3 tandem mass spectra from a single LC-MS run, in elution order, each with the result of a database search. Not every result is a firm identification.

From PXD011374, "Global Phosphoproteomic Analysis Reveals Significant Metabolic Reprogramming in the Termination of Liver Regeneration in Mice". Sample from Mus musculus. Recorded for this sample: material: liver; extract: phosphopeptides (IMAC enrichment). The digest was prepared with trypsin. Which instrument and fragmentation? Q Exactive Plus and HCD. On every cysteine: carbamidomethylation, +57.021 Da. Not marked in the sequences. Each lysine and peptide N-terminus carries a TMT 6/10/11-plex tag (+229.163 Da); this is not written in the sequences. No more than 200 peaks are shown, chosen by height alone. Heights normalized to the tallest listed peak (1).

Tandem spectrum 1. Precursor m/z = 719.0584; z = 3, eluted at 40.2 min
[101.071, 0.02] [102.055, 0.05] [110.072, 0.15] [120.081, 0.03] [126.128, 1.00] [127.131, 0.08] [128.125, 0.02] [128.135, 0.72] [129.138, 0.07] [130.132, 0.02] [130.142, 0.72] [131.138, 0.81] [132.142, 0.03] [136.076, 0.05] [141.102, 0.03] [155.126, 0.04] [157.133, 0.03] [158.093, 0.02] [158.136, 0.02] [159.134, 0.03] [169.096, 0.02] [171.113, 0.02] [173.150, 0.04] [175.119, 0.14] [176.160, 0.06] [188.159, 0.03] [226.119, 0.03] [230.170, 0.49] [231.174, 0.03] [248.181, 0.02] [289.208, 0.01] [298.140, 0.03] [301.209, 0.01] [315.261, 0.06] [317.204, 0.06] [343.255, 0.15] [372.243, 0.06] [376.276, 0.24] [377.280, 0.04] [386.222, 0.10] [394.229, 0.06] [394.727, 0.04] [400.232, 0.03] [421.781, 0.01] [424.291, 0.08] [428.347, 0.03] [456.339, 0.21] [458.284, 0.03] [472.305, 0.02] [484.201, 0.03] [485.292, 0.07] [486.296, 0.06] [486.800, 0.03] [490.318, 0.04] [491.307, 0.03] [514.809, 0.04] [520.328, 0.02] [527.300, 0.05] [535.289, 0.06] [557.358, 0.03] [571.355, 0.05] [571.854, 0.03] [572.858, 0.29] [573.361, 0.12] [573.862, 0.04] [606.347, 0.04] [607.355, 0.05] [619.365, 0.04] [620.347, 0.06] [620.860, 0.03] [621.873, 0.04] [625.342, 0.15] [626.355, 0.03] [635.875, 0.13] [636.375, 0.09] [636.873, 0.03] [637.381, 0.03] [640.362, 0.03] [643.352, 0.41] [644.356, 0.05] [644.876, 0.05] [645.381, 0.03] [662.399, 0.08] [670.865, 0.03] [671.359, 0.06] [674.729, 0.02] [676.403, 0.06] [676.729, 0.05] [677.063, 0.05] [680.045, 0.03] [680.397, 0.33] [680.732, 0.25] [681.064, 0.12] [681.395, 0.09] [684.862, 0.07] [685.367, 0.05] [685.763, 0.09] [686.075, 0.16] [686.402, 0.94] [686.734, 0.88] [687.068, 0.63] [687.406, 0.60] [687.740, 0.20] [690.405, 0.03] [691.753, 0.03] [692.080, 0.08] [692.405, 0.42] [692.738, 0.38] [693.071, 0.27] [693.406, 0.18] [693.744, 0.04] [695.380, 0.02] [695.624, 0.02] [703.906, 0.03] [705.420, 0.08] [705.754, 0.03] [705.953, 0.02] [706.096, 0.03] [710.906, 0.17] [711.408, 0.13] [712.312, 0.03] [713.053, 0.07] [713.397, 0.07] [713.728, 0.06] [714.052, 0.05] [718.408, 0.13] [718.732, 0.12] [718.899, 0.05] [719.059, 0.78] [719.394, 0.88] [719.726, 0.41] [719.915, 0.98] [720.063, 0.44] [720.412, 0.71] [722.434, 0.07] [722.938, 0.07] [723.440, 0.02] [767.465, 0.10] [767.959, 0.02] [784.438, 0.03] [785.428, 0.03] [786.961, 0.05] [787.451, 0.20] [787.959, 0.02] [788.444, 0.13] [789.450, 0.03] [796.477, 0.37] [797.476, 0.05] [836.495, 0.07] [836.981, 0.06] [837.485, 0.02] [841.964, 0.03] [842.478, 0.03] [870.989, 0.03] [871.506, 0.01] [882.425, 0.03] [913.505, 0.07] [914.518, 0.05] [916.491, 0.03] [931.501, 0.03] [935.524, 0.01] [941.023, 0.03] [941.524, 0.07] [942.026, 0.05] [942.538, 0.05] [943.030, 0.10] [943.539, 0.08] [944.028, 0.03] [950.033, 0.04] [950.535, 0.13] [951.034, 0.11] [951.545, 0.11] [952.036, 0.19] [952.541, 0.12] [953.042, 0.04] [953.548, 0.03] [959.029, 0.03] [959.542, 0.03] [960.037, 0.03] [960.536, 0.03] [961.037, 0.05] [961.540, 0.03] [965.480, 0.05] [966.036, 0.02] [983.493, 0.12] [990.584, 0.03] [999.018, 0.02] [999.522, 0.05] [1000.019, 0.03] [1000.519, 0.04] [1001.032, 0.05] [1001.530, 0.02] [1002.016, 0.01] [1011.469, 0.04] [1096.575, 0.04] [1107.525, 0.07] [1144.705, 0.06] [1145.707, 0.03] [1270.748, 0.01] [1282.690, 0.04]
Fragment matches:
| m/z | ion |
|---|---|
| 376.276 | y1+ +K |
| 490.318 | y2+ +N |
| 619.365 | y3+ +E |
| 690.405 | y4+ +A |
| 787.451 | y5+ +P |
| 394.229 | y5++ |
| 916.491 | y6+ +E |
| 535.289 | b5++ |
| 620.347 | b7++ +GL |
| 684.862 | b8++ +E |
| 472.305 | y2-H2O+ |
| 372.243 | b3-H3PO4++ |
| 421.781 | b4-H3PO4++ |
| 514.809 | b6-H3PO4++ |
| 571.355 | b7-H3PO4++ |
| 1270.748 | b8-H3PO4+ |
| 635.875 | b8-H3PO4++ |
| 784.438 | b11-H3PO4++ |
| 686.402 | precursor-H3PO4+++ |
| 713.053 | precursor-H2O+++ |
| 719.059 | precursor+++ |
| 298.140 | internal EPA |
| 102.055 | immonium E |
| 230.170 | tag ion |
| 126.128 | reporter |
| 127.131 | reporter |
| 128.125 | reporter |
| 128.135 | reporter |
| 129.138 | reporter |
| 130.132 | reporter |
| 130.142 | reporter |
| 131.138 | reporter |
| 132.142 | reporter isotope |
| 231.174 | tag ion isotope |
| 377.280 | y1+ isotope |
| 394.727 | y5++ isotope |
| 571.854 | b7-H3PO4++ isotope |
| 636.375 | b8-H3PO4++ isotope |
| 636.873 | b8-H3PO4++ 2nd isotope |
| 685.367 | b8++ isotope |
| 686.734 | precursor-H3PO4+++ isotope |
| 687.068 | precursor-H3PO4+++ 2nd isotope |
| 687.406 | precursor-H3PO4+++ 3rd isotope |
| 719.394 | precursor+++ isotope |
| 719.726 | precursor+++ 2nd isotope |
| 720.063 | precursor+++ 3rd isotope |
Best candidate: KSS(ph)VEGLEPAENK
P(correct): 0.70
Close rivals: KS(ph)SVEGLEPAENK (confidence 0.30)
The site of the modification is ambiguous.
Precursor neutral mass: 2154.153 Da

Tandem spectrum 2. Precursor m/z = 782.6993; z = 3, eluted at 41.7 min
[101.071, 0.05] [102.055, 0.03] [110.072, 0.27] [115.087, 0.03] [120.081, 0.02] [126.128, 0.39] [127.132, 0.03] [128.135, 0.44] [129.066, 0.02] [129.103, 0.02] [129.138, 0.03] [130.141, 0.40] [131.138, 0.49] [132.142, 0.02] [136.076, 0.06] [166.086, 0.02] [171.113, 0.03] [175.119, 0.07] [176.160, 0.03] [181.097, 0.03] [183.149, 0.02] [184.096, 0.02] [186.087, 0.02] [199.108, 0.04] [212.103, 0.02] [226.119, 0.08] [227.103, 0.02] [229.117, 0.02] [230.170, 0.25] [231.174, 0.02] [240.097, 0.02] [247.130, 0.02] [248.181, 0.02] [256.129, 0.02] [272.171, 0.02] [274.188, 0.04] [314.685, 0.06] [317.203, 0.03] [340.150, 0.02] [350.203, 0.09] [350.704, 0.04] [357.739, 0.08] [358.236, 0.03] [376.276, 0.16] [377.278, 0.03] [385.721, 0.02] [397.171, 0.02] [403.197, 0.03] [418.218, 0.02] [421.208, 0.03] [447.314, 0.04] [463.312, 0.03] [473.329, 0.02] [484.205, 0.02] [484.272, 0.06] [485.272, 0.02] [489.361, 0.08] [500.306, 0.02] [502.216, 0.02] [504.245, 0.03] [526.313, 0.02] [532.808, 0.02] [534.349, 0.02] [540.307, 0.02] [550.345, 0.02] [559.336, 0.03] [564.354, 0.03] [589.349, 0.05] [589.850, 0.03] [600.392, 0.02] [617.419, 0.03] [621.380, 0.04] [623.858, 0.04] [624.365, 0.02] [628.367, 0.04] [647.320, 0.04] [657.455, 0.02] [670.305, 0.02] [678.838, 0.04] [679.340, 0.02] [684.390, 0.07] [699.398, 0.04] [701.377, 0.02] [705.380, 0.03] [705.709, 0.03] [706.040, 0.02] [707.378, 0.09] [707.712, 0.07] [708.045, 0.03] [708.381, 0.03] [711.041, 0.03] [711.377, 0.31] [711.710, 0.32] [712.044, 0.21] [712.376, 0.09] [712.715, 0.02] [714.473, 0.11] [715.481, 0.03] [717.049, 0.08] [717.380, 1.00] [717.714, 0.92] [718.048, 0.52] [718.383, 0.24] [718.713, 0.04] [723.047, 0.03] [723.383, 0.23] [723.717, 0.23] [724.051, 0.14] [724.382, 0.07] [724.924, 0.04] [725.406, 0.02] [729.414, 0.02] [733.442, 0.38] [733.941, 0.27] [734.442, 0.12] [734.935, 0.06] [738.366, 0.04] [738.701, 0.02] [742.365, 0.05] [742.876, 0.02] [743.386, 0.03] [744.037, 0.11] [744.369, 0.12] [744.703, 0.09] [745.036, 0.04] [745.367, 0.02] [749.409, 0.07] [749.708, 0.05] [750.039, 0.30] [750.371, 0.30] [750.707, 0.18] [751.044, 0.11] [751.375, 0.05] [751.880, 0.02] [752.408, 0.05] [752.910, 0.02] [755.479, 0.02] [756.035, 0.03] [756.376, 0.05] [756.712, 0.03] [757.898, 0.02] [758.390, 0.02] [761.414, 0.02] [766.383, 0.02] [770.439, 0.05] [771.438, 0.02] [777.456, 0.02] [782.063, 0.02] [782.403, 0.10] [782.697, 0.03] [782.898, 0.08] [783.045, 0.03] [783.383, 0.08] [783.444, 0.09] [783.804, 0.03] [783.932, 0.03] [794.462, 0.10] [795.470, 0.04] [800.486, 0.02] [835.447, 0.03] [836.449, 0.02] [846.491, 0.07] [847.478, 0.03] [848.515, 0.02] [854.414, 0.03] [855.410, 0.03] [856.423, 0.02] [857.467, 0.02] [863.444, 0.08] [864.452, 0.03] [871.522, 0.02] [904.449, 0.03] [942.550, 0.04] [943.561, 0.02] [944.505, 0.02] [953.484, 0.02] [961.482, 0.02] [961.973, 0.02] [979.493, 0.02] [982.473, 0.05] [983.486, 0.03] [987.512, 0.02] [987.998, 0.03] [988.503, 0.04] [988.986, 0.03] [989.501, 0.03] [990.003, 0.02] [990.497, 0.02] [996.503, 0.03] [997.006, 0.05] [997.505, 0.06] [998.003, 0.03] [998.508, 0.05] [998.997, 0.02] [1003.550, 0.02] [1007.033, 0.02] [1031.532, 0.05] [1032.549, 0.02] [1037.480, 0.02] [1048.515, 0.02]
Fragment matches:
| m/z | ion |
|---|---|
| 376.276 | y1+ +K |
| 463.312 | y2+ +S |
| 550.345 | y3+ +S |
| 794.462 | y5+ +PF |
| 532.808 | y7++ +NR |
| 589.349 | y8++ +L |
| 317.203 | b1+ +S |
| 484.205 | b2+ +S(ph) |
| 623.858 | y9-H3PO4++ |
| 752.408 | y11-H3PO4++ |
| 647.320 | b5-H3PO4+ |
| 750.039 | precursor-H3PO4+++ |
| 782.697 | precursor+++ |
| 101.071 | immonium Q |
| 102.055 | immonium E |
| 120.081 | immonium F |
| 230.170 | tag ion |
| 126.128 | reporter |
| 127.132 | reporter |
| 128.135 | reporter |
| 129.138 | reporter |
| 130.141 | reporter |
| 131.138 | reporter |
| 132.142 | reporter isotope |
| 231.174 | tag ion isotope |
| 377.278 | y1+ isotope |
| 589.850 | y8++ isotope |
| 624.365 | y9-H3PO4++ isotope |
| 750.371 | precursor-H3PO4+++ isotope |
| 750.707 | precursor-H3PO4+++ 2nd isotope |
| 751.044 | precursor-H3PO4+++ 3rd isotope |
| 752.910 | y11-H3PO4++ isotope |
| 795.470 | y5+ isotope |
Best candidate: SS(ph)SSSQES(ph)LNRPFSSK
P(correct): 0.45
Close rivals: SSSSS(ph)QES(ph)LNRPFSSK (confidence 0.15); SSS(ph)SSQES(ph)LNRPFSSK (confidence 0.15); S(ph)SSSSQES(ph)LNRPFSSK (confidence 0.05)
The site of the modification is ambiguous.
Precursor neutral mass: 2345.076 Da

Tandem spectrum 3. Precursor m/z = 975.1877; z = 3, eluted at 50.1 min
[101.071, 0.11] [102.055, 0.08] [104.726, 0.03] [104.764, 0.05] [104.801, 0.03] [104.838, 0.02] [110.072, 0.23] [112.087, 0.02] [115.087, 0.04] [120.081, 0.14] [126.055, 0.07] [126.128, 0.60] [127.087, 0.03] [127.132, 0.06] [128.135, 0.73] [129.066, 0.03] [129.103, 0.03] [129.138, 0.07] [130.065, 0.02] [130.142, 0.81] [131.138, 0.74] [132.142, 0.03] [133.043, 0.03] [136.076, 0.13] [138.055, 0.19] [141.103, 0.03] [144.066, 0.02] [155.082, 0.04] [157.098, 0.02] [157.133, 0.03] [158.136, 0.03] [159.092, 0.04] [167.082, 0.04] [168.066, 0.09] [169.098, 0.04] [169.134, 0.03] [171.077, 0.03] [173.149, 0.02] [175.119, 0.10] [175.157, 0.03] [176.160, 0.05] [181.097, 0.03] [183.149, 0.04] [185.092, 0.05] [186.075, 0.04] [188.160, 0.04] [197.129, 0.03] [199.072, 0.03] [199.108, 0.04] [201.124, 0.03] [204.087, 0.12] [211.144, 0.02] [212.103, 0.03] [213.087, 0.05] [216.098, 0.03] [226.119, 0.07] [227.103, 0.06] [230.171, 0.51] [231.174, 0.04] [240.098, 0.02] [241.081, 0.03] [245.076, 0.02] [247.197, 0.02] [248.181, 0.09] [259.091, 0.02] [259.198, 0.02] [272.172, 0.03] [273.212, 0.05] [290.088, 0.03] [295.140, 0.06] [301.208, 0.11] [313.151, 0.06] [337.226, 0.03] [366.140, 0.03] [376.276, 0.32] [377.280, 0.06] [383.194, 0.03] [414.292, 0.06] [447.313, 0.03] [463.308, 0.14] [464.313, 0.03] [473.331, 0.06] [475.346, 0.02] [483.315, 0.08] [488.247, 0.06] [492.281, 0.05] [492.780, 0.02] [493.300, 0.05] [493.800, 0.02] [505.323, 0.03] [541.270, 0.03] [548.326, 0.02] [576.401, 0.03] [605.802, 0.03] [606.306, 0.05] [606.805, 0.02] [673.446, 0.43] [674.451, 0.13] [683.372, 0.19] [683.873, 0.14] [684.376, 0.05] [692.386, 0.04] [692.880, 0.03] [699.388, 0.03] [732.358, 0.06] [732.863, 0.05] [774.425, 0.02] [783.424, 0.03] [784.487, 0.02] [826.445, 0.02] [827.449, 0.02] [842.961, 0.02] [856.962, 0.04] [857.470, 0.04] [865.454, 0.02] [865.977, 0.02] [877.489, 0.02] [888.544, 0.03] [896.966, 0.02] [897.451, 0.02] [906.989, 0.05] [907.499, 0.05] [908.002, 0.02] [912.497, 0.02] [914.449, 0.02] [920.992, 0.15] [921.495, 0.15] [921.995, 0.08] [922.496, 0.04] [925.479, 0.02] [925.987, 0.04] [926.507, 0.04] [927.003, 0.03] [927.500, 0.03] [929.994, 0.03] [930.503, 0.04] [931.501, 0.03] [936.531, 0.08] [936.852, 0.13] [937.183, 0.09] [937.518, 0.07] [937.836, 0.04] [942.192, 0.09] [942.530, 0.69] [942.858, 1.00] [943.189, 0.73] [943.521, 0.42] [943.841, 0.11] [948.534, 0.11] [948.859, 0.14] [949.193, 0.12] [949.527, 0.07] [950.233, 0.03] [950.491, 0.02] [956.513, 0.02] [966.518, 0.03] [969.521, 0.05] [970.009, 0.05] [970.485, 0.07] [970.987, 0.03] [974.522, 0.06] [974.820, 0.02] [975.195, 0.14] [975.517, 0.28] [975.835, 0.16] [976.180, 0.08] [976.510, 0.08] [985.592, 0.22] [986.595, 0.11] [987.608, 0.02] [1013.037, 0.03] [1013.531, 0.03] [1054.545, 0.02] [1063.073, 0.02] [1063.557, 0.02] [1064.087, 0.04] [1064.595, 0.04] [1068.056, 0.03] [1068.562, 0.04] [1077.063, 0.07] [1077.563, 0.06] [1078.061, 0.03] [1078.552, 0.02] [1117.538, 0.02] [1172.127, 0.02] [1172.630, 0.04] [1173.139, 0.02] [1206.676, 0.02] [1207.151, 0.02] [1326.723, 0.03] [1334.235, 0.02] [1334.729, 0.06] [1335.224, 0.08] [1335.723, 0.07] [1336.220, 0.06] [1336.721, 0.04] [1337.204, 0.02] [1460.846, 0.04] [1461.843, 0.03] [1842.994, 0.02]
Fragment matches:
| m/z | ion |
|---|---|
| 376.276 | y1+ +K |
| 463.308 | y2+ +S |
| 576.401 | y3+ +L |
| 673.446 | y4+ +P |
| 337.226 | y4++ |
| 888.544 | y6+ +SQ |
| 985.592 | y7+ +P |
| 493.300 | y7++ |
| 1460.846 | y11+ |
| 1842.994 | y15+ |
| 1064.087 | y18++ +GAR |
| 1172.127 | y20++ +SE |
| 301.208 | b1+ +A |
| 414.292 | b2+ +I |
| 541.270 | b8++ |
| 732.358 | b12++ |
| 784.487 | y5-NH3+ |
| 548.326 | y8-H2O++ |
| 483.315 | b3-H3PO4+ |
| 699.388 | b5-H3PO4+ |
| 492.281 | b8-H3PO4++ |
| 683.372 | b12-H3PO4++ |
| 783.424 | b14-H3PO4++ |
| 856.962 | b15-H3PO4++ |
| 897.451 | b15-NH3++ |
| 920.992 | b16-H3PO4++ |
| 1013.037 | b18-H3PO4++ |
| 1077.063 | b19-H3PO4++ |
| 1117.538 | b19-NH3++ |
| 273.212 | a1+ |
| 942.530 | precursor-H3PO4+++ |
| 969.521 | precursor-NH3+++ |
| 129.066 | internal GA |
| 141.103 | internal PA-CO |
| 157.098 | internal PS-CO |
| 167.082 | internal PS-H2O |
| 169.098 | internal PA |
| 183.149 | internal PL-CO |
| 185.092 | internal PS |
| 201.124 | internal LS |
| 211.144 | internal PL |
| 216.098 | internal SQ |
| 226.119 | internal QP |
| 295.140 | internal QPS-H2O |
| 313.151 | internal QPS |
| 383.194 | internal PAVD |
| 101.071 | immonium Q |
| 102.055 | immonium E |
| 112.087 | immonium R-NH3 |
| 120.081 | immonium F |
| 230.171 | tag ion |
| 126.128 | reporter |
| 127.132 | reporter |
| 128.135 | reporter |
| 129.138 | reporter |
| 130.142 | reporter |
| 131.138 | reporter |
| 132.142 | reporter isotope |
| 231.174 | tag ion isotope |
| 377.280 | y1+ isotope |
| 464.313 | y2+ isotope |
| 492.780 | b8-H3PO4++ isotope |
| 493.800 | y7++ isotope |
| 674.451 | y4+ isotope |
| 683.873 | b12-H3PO4++ isotope |
| 684.376 | b12-H3PO4++ 2nd isotope |
| 732.863 | b12++ isotope |
| 857.470 | b15-H3PO4++ isotope |
| 921.495 | b16-H3PO4++ isotope |
| 921.995 | b16-H3PO4++ 2nd isotope |
| 922.496 | b16-H3PO4++ 3rd isotope |
| 942.858 | precursor-H3PO4+++ isotope |
| 943.189 | precursor-H3PO4+++ 2nd isotope |
| 943.521 | precursor-H3PO4+++ 3rd isotope |
| 986.595 | y7+ isotope |
| 1013.531 | b18-H3PO4++ isotope |
| 1064.595 | y18++ isotope |
| 1077.563 | b19-H3PO4++ isotope |
| 1078.061 | b19-H3PO4++ 2nd isotope |
| 1172.630 | y20++ isotope |
| 1173.139 | y20++ 2nd isotope |
| 1461.843 | y11+ isotope |
Best candidate: AIS(ph)SEGARPAVDLSFQPSQPLSK
P(correct): 0.85
Close rivals: AISS(ph)EGARPAVDLSFQPSQPLSK (confidence 0.10)
The site of the modification is ambiguous.
Explained intensity: 65%
Precursor neutral mass: 2922.541 Da